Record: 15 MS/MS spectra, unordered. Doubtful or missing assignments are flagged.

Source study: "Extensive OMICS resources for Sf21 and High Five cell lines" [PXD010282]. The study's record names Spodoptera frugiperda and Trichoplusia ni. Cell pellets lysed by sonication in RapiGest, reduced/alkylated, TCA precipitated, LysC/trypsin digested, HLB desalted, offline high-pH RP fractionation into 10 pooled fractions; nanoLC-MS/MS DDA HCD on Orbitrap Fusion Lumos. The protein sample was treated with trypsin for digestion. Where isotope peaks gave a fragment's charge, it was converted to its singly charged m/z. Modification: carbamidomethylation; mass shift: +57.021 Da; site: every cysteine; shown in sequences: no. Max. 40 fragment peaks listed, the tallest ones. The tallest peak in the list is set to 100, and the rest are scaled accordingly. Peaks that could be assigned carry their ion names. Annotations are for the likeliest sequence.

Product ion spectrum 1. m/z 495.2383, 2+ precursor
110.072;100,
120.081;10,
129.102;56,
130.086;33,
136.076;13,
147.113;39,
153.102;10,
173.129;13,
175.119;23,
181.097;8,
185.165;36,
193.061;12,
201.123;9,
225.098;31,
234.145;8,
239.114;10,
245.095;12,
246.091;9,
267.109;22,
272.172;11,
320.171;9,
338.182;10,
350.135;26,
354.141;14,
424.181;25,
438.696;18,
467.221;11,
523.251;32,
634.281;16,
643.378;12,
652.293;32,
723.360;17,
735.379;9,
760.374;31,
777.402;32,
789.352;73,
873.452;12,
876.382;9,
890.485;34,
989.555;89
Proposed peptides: none found

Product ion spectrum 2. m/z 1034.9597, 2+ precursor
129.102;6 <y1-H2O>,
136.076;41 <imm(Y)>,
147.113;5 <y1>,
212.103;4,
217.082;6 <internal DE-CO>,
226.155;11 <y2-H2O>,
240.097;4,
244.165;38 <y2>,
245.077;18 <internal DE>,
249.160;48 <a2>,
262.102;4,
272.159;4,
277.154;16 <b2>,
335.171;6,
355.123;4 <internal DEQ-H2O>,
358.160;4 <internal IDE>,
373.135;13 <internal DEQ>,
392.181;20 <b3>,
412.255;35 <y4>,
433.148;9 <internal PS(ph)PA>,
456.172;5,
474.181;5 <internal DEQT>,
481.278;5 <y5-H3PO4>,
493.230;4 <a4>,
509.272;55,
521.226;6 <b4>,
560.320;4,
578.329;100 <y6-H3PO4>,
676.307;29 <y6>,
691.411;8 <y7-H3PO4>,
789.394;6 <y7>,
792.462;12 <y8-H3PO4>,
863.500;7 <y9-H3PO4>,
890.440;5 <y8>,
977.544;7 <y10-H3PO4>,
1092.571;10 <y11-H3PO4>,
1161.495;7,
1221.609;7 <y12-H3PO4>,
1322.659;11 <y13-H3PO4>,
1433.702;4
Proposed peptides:
1. YIDEQTEDNATLPS(ph)PAPK - high
Share of listed intensity explained: 84%

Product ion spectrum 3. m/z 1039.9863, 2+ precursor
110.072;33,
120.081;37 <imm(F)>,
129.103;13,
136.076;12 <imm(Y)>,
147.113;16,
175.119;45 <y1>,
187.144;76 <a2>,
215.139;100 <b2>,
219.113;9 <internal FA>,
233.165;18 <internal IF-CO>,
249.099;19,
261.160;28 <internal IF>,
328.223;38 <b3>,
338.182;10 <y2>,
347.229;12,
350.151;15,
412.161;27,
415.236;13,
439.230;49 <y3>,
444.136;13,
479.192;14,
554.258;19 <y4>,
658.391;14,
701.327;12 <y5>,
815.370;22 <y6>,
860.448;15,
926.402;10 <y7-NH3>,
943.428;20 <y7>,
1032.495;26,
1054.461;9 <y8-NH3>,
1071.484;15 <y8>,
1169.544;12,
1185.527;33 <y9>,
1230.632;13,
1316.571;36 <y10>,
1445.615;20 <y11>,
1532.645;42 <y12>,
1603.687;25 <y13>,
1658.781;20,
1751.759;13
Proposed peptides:
1. TIIFASEMNQQNFDTYR at M+1 - high
Share of listed intensity explained: 70%

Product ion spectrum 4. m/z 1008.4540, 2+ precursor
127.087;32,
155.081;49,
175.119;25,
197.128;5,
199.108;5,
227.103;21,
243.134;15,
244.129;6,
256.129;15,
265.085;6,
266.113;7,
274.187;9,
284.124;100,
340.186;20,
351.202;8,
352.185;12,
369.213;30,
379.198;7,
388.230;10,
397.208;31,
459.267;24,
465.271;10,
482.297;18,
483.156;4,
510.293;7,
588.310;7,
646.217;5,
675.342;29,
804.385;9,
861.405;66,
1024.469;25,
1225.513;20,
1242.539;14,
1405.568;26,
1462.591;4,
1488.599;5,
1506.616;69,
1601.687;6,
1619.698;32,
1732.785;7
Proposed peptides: unidentified

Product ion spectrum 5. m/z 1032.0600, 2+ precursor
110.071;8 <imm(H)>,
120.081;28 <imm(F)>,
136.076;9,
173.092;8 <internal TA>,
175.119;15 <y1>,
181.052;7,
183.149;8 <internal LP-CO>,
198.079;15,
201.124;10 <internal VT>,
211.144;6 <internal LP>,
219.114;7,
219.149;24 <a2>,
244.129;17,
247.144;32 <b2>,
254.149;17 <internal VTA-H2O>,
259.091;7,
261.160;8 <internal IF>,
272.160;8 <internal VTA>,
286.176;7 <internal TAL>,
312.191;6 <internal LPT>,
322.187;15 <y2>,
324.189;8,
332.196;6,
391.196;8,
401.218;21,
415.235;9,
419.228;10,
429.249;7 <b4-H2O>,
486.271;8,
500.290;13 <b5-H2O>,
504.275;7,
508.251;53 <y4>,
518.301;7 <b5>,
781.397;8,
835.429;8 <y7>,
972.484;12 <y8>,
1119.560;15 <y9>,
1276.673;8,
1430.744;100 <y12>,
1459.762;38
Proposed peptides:
1. FVVTALPTIFHVIDGEFR at M+2 - fairly high
Share of listed intensity explained: 68%

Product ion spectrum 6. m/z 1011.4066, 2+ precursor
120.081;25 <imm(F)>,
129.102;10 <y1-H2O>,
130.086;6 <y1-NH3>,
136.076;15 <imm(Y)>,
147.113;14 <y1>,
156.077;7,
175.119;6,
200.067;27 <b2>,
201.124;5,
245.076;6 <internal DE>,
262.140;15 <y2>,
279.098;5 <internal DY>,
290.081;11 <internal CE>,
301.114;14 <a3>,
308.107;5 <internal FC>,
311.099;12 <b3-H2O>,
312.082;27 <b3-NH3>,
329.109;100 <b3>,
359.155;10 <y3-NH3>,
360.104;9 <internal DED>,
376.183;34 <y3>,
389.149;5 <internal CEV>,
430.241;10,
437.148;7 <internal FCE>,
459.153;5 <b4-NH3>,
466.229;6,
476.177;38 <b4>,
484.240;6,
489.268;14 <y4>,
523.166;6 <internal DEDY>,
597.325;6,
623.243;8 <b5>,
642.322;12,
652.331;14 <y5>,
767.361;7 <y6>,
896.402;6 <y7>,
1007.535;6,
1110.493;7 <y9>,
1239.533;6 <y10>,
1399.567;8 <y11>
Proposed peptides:
1. (fo)-GNEFFCEVDEDYINDK - fairly high
Share of listed intensity explained: 88%

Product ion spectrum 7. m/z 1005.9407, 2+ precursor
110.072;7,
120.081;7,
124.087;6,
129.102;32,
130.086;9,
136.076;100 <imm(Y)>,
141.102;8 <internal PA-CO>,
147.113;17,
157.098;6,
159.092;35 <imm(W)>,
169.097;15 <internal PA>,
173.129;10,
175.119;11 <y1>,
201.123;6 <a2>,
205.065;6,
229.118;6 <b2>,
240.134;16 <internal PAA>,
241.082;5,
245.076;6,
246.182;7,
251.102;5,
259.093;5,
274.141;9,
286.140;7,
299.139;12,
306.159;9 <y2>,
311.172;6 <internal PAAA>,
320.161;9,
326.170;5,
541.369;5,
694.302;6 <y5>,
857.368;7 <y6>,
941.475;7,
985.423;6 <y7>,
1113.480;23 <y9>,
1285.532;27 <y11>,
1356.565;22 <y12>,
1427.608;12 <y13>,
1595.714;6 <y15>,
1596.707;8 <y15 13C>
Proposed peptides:
1. LDWPAAAGDGAQYCVEMR at M+1 - fairly high
Share of listed intensity explained: 64%

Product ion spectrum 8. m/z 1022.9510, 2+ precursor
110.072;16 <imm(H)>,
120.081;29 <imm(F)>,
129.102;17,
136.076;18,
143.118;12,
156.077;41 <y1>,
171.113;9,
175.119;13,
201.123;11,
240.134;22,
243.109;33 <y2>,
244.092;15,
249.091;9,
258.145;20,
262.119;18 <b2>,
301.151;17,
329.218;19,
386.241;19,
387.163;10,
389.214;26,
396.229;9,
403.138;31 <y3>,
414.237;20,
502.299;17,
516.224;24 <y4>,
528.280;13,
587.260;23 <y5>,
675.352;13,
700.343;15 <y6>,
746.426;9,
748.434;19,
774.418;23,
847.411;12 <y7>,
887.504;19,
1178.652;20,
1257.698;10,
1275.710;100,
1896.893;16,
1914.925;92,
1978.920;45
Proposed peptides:
1. FNM(ox)TSQACELFLAICSH - high
Share of listed intensity explained: 27%

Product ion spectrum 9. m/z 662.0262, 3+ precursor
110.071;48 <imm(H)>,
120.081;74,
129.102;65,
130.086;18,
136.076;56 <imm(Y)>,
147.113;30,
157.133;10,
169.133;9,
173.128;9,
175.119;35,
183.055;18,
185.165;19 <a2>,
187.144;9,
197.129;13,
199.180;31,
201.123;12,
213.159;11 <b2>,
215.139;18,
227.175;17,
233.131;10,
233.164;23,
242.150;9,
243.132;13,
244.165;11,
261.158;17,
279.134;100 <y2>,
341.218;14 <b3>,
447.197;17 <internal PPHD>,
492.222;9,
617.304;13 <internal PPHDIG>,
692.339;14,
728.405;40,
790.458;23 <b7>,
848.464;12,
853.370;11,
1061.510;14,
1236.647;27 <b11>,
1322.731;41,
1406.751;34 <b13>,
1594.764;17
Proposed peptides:
1. LVQVHNVPPHDIGVVTPY - fairly high
Share of listed intensity explained: 37%

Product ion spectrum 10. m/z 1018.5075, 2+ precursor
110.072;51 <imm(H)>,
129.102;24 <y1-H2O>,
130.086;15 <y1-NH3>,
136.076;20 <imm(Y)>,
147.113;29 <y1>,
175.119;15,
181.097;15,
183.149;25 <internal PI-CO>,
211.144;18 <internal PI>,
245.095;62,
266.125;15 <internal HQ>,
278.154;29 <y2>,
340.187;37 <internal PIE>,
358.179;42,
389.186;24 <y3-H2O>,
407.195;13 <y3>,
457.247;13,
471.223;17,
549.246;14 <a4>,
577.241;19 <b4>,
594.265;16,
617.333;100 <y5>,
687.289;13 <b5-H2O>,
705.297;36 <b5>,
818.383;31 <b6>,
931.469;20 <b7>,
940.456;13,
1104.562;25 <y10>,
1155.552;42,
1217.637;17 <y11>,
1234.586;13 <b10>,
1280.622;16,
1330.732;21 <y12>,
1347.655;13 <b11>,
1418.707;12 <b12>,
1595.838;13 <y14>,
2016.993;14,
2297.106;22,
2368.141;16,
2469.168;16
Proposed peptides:
1. EFYHQLLTSDLAPIEMK at M+1 - fairly high
Share of listed intensity explained: 67%

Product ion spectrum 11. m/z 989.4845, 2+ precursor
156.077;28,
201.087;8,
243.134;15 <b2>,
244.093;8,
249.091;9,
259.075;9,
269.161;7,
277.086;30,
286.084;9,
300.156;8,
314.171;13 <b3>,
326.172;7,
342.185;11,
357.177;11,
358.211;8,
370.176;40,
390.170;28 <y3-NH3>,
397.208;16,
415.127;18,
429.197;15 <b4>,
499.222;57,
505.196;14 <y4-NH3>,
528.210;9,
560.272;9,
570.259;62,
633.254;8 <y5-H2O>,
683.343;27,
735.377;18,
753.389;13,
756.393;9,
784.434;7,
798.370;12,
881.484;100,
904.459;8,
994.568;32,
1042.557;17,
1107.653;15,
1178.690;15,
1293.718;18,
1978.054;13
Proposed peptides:
1. IEADLLVEEITVEDEMK at M+2 - very low
2. AELDARDSSFRDALQAGR - very low
More than one peptide fits the precursor and some of the fragments.

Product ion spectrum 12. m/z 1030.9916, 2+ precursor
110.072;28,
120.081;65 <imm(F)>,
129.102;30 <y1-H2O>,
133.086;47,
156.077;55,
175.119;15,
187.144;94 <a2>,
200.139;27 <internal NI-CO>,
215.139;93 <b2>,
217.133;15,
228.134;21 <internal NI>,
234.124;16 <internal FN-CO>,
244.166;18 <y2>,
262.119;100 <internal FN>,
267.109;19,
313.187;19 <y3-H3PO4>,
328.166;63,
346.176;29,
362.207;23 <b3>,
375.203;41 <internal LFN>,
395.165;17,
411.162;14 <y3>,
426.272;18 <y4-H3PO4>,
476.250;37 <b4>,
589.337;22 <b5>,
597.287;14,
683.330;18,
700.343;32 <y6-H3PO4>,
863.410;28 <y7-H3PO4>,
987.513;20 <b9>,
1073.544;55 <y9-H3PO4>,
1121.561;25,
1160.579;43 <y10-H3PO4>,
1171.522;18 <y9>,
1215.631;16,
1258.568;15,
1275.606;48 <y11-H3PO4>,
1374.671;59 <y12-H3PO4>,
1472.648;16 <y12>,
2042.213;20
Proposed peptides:
1. TLFNIVDSPIYCNIS(ph)PK - high
Share of listed intensity explained: 71%

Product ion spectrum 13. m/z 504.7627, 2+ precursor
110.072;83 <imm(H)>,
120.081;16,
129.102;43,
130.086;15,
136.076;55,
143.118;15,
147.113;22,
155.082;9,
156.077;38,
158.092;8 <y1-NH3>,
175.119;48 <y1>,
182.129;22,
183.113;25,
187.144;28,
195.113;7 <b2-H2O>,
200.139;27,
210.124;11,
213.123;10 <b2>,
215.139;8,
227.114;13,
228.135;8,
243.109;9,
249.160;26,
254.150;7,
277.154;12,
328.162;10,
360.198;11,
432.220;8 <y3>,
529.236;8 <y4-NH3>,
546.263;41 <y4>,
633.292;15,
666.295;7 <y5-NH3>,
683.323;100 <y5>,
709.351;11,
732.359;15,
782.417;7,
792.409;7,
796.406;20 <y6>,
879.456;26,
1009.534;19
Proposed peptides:
1. (fo)-IALHNQER - low
2. (fo)-LALHNQER - very low
The sequence fits with Ile and with Leu.

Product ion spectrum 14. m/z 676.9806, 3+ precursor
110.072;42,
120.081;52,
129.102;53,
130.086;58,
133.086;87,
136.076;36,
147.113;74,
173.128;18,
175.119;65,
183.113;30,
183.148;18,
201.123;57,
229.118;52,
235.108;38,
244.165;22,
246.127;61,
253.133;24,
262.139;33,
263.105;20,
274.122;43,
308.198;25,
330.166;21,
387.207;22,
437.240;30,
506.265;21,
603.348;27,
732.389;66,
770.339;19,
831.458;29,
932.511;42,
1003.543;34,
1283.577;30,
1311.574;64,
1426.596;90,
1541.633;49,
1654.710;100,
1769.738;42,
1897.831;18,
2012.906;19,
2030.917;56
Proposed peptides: unassigned

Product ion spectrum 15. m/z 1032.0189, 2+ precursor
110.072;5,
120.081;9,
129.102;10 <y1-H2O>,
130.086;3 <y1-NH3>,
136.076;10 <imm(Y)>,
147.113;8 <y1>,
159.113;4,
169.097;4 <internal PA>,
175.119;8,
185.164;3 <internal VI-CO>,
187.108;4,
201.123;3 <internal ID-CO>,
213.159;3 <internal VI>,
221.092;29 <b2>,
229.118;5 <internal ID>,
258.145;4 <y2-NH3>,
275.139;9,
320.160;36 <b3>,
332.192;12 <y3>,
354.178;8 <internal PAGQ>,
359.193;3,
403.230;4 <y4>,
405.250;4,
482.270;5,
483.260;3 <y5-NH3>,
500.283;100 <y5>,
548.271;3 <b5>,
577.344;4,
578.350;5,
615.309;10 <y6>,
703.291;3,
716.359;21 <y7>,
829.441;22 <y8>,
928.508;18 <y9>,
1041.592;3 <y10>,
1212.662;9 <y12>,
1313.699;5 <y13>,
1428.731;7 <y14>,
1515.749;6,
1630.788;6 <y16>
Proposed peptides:
1. YGVIDSN(deam)TGNIVITDPAGQK - high
Share of listed intensity explained: 83%